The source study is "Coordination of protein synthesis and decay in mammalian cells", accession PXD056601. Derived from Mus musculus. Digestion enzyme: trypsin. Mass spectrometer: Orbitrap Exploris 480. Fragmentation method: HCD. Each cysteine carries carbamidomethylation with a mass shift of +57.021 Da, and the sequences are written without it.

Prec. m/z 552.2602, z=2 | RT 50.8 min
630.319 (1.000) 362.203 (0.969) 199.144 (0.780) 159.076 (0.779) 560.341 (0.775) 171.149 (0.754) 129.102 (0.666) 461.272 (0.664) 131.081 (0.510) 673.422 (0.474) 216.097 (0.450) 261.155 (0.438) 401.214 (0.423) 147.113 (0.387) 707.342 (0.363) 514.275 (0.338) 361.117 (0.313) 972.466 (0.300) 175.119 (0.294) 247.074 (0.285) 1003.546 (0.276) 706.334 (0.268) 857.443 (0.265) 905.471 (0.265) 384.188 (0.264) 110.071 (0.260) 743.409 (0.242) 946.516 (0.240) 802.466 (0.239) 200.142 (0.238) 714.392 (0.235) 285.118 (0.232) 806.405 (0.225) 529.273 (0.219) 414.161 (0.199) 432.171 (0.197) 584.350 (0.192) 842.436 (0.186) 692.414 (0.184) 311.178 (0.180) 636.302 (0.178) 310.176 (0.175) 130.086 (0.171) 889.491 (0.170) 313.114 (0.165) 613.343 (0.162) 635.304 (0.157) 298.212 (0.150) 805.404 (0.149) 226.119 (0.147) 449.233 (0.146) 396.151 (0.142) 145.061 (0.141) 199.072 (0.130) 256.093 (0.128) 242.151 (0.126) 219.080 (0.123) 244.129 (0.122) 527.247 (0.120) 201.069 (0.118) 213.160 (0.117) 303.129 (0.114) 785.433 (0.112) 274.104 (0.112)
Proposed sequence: MDNITQPER (0.99)
Chemical formula: C44H74N14O17S; Theoretical neutral mass: 1102.5077 Da; Mass error: -1.7 ppm; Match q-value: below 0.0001; Protein match: Importin-11 (Ipo11, Q8K2V6); Residues: 836-844; Taxon: Mus musculus
Identified fragments: {"175.119": "y1+", "401.214": "y3+", "529.273": "y4+", "630.319": "y5+", "743.409": "y6+", "857.443": "y7+", "972.466": "y8+", "247.074": "b2+", "361.117": "b3+", "384.188": "y3-NH3+", "219.080": "a2+"}
Further peaks fit a co-eluting peptide: TGGSEIVVTNK (2+), giving y1+ 147.113, b2+ 159.076, b3+ 216.097, y2+ 261.155, b4+ 303.129, y3+ 362.203, b5+ 432.171, y4+ 461.272, y5+ 560.341, y6+ 673.422, y7+ 802.466, y9+ 946.516, y10+ 1003.546